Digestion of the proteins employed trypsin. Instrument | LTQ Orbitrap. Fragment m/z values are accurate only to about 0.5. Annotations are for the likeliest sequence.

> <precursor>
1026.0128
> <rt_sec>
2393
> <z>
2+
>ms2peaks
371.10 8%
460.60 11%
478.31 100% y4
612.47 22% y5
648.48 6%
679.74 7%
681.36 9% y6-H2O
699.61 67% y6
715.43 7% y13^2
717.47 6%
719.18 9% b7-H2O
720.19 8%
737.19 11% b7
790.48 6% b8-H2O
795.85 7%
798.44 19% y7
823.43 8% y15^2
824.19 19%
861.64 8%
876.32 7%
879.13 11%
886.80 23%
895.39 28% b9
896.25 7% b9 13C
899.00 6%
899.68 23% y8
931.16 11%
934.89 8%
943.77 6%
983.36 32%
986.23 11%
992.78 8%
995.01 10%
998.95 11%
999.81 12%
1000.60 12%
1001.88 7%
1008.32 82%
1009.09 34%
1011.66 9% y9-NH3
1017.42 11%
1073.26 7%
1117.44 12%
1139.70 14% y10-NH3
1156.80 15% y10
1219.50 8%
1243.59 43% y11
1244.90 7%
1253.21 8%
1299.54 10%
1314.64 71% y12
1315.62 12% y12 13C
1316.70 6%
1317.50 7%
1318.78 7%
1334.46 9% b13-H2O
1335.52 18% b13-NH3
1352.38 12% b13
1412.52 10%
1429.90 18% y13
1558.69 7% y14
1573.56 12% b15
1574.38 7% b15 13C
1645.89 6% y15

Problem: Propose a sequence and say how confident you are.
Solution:
  FNGSSEDASQETVSK(+6)PSLR(+6) [99%]

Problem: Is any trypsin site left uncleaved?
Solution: None were missed.